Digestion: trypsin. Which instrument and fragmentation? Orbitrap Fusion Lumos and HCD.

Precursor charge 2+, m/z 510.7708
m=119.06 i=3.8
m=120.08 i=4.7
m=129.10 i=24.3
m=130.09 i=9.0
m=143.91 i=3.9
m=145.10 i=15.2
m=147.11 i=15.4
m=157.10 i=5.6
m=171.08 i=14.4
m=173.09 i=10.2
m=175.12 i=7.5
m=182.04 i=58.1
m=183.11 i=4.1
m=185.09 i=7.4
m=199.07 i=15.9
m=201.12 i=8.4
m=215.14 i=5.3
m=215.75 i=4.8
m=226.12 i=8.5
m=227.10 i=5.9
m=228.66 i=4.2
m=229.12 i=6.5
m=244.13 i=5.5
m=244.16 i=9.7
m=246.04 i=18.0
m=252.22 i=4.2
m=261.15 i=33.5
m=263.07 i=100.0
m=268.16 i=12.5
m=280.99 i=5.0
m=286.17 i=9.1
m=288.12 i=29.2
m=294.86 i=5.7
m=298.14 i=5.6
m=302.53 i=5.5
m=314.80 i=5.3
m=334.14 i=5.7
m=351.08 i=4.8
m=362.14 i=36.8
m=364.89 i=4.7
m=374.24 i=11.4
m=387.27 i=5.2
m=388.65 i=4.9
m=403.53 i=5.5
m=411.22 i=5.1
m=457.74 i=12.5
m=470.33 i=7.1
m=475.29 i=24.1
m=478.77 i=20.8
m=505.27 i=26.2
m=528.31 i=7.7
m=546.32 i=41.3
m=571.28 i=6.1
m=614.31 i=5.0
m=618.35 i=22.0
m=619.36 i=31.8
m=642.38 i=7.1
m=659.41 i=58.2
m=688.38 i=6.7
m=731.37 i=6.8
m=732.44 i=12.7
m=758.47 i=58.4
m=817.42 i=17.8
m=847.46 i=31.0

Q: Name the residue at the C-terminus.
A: Lysine, i.e. K.

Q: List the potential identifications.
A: DM[Oxidation]VLATLNK
Match confidence: 99%

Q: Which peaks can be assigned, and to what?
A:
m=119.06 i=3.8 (?)
m=120.08 i=4.7 (?)
m=129.10 i=24.3 (y1-H2O)
m=130.09 i=9.0 (y1-NH3)
m=143.91 i=3.9 (?)
m=145.10 i=15.2 (internal AT-CO)
m=147.11 i=15.4 (y1)
m=157.10 i=5.6 (?)
m=171.08 i=14.4 (?)
m=173.09 i=10.2 (internal AT)
m=175.12 i=7.5 (?)
m=182.04 i=58.1 (?)
m=183.11 i=4.1 (?)
m=185.09 i=7.4 (?)
m=199.07 i=15.9 (b2-CH4SO)
m=201.12 i=8.4 (?)
m=215.14 i=5.3 (internal TL)
m=215.75 i=4.8 (?)
m=226.12 i=8.5 (?)
m=227.10 i=5.9 (?)
m=228.66 i=4.2 (?)
m=229.12 i=6.5 (?)
m=244.13 i=5.5 (y2-NH3)
m=244.16 i=9.7 (?)
m=246.04 i=18.0 (?)
m=252.22 i=4.2 (?)
m=261.15 i=33.5 (y2)
m=263.07 i=100.0 (b2)
m=268.16 i=12.5 (internal LAT-H2O)
m=280.99 i=5.0 (?)
m=286.17 i=9.1 (internal LAT)
m=288.12 i=29.2 (?)
m=294.86 i=5.7 (?)
m=298.14 i=5.6 (b3-CH4SO)
m=302.53 i=5.5 (?)
m=314.80 i=5.3 (?)
m=334.14 i=5.7 (a3)
m=351.08 i=4.8 (?)
m=362.14 i=36.8 (b3)
m=364.89 i=4.7 (?)
m=374.24 i=11.4 (y3)
m=387.27 i=5.2 (?)
m=388.65 i=4.9 (?)
m=403.53 i=5.5 (?)
m=411.22 i=5.1 (b4-CH4SO)
m=457.74 i=12.5 (?)
m=470.33 i=7.1 (?)
m=475.29 i=24.1 (y4)
m=478.77 i=20.8 (parent-CH4SO^2+)
m=505.27 i=26.2 (?)
m=528.31 i=7.7 (y5-H2O)
m=546.32 i=41.3 (y5)
m=571.28 i=6.1 (?)
m=614.31 i=5.0 (?)
m=618.35 i=22.0 (?)
m=619.36 i=31.8 (?)
m=642.38 i=7.1 (y6-NH3)
m=659.41 i=58.2 (y6)
m=688.38 i=6.7 (?)
m=731.37 i=6.8 (?)
m=732.44 i=12.7 (?)
m=758.47 i=58.4 (y7)
m=817.42 i=17.8 (?)
m=847.46 i=31.0 (?)

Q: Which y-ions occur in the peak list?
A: y1, y2, y3, y4, y5, y6 and y7.

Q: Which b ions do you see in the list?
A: b2 and b3.

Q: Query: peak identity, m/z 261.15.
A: Assignment for m/z 261.15: y2, i.e. the last 2 residues (NK), charge 1+.